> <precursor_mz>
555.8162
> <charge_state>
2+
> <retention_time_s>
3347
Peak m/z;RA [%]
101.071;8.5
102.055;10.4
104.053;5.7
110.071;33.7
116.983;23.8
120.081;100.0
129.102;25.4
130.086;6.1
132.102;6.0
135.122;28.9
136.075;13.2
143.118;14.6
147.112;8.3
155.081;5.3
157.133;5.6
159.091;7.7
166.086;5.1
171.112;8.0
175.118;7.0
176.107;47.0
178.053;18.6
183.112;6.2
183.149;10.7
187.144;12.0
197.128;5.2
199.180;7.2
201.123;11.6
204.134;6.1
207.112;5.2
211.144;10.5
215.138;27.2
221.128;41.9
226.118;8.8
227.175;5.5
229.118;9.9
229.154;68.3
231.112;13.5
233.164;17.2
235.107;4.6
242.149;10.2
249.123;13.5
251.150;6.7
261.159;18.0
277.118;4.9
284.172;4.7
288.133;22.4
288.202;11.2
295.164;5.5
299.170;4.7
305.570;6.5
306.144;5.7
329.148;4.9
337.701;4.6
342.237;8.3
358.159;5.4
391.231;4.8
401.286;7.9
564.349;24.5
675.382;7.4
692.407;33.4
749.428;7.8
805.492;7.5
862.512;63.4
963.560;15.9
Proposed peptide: FTGLQYLRL - very high, 99%
Molecular formula: C53H83N13O13
Share of listed intensity explained: 41%
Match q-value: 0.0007
Protein: Lumican (Lum, P51885)
Position in protein: 228-236
Observed mass: 1109.618 Da
Labelled peaks: {"imm F": 120.081, "y(7)": 862.512, "a(2)": 221.128, "y(5)": 692.407, "y(4)": 564.349, "b(3)-H2O": 288.133, "y(8)": 963.560, "b(2)": 249.123, "b(2)-H2O": 231.112, "imm Y": 136.075, "y(2)": 288.202, "imm Q": 101.071, "y(3)": 401.286, "y(6)": 805.492, "y(5)-NH3": 675.382, "y(1)": 132.102, "b(3)": 306.144, "internal GLQ": 299.170}

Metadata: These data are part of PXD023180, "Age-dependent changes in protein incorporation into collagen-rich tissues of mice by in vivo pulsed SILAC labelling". The sample was taken from Mus musculus. Sample details: treatment: pulsed SILAC heavy lysine diet. For digestion, trypsin was used. These are HCD spectra.